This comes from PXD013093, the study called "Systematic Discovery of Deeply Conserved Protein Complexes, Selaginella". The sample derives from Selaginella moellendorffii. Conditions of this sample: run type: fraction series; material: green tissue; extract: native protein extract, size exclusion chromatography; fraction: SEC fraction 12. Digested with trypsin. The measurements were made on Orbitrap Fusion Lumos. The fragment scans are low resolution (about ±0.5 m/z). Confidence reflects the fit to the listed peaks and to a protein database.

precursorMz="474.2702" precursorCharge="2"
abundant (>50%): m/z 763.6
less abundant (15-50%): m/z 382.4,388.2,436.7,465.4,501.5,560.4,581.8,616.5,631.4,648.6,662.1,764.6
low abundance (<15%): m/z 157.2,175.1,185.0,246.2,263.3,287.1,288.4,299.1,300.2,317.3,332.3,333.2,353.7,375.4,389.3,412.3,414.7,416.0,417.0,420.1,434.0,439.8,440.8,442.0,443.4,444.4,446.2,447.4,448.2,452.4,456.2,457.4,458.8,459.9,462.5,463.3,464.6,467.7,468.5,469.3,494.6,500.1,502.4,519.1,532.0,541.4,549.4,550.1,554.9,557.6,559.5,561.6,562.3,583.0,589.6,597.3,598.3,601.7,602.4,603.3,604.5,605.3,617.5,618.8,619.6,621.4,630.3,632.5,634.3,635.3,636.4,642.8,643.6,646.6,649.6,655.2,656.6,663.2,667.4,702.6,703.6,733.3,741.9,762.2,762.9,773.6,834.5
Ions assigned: 157.2 is a2 or y1-H2O, 185.0 is b2, 246.2 is y2, 317.3 is y3, 332.3 is b3, 382.4 is y7²⁺, 388.2 is y4, 389.3 is y4 M+1, 447.4 is b4, 465.4 is precursor-H2O²⁺, 501.5 is y5, 502.4 is y5 M+1, 560.4 is b5, 561.6 is b5 M+1, 616.5 is y6, 617.5 is y6 M+1, 631.4 is b6, 632.5 is b6 M+1, 702.6 is b7, 703.6 is b7 M+1, 763.6 is y7, 764.6 is y7 M+1, 773.6 is b8
First choice: ALFDIAAAR
Reliability: 99%
Runners-up: n/a
Molecular formula: C43H70N12O12 | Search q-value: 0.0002 | Stretches of unproven order: A1-L2